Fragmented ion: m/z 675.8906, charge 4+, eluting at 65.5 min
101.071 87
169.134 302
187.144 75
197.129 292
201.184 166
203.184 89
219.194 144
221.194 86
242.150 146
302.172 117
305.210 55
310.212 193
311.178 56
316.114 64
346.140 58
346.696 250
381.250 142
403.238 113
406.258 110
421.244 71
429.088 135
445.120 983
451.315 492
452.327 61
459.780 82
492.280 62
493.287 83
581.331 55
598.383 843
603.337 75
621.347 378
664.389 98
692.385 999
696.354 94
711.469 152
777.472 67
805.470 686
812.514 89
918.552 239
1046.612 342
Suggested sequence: [iTRAQ8plex]-TSQAILQPVLAAEDFTIFK[iTRAQ8plex], near certain
Formula: C111[13C]14H202N28[15N]2O35; Error: -1.0 ppm; Cleavages seen: 11 of 18; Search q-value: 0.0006; Source protein: Cilia- and flagella-associated protein 36 (Cfap36, Q4V8E4); Protein positions: 92-110; Observed mass: 2699.533 Da; Order not fixed by the main ion series: P8-F15
Assignments:
m/z 451.32: y1+
m/z 598.38: y2+
m/z 711.47: y3+
m/z 812.51: y4+
m/z 406.26: b1+
m/z 493.29: b2+
m/z 621.35: b3+
m/z 692.39: b4+
m/z 805.47: b5+
m/z 918.55: b6+
m/z 1046.61: b7+
m/z 603.34: b3-H2O+
m/z 664.39: a4+
m/z 777.47: a5+
m/z 169.13: internal PV-CO
m/z 197.13: internal PV
m/z 242.15: internal LQ
m/z 310.21: internal PVL
m/z 316.11: internal AED
m/z 381.25: internal PVLA
m/z 581.33: internal PVLAAE
m/z 101.07: Q immonium
m/z 305.21: cleaved tag

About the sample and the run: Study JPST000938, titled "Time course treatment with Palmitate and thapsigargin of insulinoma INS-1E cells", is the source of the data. The sample derives from Rattus rattus. Sample details: material: INS-1E insulinoma cells; strain: INS-1E. Cleaved with trypsin. Run on LTQ Orbitrap Velos, fragmented with HCD.